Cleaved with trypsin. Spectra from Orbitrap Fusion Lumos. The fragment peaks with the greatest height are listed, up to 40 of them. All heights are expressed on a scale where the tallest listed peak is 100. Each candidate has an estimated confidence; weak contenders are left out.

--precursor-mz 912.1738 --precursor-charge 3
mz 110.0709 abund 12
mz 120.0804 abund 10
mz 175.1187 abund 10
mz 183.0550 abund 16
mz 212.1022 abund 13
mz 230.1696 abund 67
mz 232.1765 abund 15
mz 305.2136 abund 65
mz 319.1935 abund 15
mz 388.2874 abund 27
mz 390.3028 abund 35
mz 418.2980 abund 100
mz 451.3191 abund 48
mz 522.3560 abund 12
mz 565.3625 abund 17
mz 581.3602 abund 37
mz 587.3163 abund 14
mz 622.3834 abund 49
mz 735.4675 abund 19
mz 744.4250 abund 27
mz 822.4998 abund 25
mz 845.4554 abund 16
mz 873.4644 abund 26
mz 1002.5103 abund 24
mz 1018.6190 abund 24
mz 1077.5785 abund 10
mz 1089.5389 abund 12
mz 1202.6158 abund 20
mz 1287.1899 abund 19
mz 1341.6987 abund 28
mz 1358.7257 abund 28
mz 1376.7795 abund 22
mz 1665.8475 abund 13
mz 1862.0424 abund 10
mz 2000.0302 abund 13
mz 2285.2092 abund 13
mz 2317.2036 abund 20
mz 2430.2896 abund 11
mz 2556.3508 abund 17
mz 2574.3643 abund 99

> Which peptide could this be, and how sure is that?
[TMTpro]-LYYEESLRPNFPVSIGNK[TMTpro]
Confidence in the match: secure
Alternatives: n/a

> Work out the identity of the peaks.
418.2980	b1
305.2136	whole tag
622.3834	y3
451.3191	y1
581.3602	b2
390.3028	a1
1341.6987	b8-NH3
1358.7257	b8
744.4250	b3
873.4644	b4
822.4998	y5
1018.6190	y7
1002.5103	b5
1376.7795	y10
2317.2036	y17
1202.6158	b7
735.4675	y4
565.3625	y2
212.1022	internal PN
2000.0302	b14
1089.5389	b6
1077.5785	y16^2+
120.0804	immonium F
1862.0424	y14

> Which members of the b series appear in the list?
b1, b2, b3, b4, b5, b6, b7, b8 and b14.